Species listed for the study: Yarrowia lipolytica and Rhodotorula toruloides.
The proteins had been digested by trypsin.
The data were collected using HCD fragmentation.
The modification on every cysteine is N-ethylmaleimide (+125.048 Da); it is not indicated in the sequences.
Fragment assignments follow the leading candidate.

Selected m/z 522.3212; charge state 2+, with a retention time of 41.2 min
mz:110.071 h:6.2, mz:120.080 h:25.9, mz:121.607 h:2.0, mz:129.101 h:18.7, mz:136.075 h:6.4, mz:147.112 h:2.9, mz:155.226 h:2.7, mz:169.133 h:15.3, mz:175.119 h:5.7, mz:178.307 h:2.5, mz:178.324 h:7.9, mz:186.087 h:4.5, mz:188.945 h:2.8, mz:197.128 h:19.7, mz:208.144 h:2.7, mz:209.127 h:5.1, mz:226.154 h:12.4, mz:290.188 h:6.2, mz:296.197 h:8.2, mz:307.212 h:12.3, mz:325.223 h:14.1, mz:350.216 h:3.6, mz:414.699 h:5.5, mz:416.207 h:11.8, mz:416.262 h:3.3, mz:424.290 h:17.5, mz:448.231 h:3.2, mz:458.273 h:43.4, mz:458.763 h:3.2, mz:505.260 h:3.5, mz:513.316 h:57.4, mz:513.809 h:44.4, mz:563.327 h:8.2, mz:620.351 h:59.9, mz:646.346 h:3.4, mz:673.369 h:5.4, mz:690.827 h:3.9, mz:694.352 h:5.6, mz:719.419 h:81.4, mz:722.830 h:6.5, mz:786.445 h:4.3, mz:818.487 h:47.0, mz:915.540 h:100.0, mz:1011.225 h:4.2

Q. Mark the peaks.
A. imm(F) 120.080, PV-CO internal 169.133, y1 175.119, PV internal 197.128, b2-H2O 208.144, b2-NH3 209.127, b2 226.154, PVV internal 296.197, b3-H2O 307.212, b3 325.223, y4 416.262, b4 424.290, y9++ 458.273, parent-H2O++ 513.316, parent-NH3++ 513.809, y5 563.327, y6 620.351, y7 719.419, y8 818.487, y9 915.540

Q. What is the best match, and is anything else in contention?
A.
1) KPVVGFIAGR: firm

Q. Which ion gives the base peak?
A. It is y9 at m/z 915.540: the last 9 residues (PVVGFIAGR), charge 1+.

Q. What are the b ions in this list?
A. b2, b3 and b4.